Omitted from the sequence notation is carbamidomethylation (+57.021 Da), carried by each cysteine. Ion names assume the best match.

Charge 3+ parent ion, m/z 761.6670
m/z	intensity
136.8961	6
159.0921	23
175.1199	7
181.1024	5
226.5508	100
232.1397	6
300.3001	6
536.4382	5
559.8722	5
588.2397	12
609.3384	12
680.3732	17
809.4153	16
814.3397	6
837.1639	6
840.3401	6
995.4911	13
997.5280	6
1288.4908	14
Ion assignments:
  175.1199 y1 +R
  232.1397 y2 +G
  609.3384 y5 +YTL
  680.3732 y6 +A
  809.4153 y7 +E
  995.4911 y8 +W
  588.2397 b5
  814.3397 b7 +PE
  1288.4908 b11
  159.0921 imm(W)
Matches:
- HGEYTPEEDTEWEAYTLGR [highly likely, 90%]
Formula: C100H139N25O37; Theoretical neutral mass: 2281.9764 Da; Share of listed intensity explained: 46%; Backbone bonds with an ion: 8 of 18; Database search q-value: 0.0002; Source protein: Protein OS-9 homolog (FOMPIDRAFT_1013115, S8ETC3); Location: 190-208

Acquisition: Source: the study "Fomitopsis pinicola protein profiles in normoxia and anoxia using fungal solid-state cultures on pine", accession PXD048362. organism=Fomitopsis pinicola. Digestion of the proteins employed trypsin. Spectrometer: Orbitrap Exploris 480.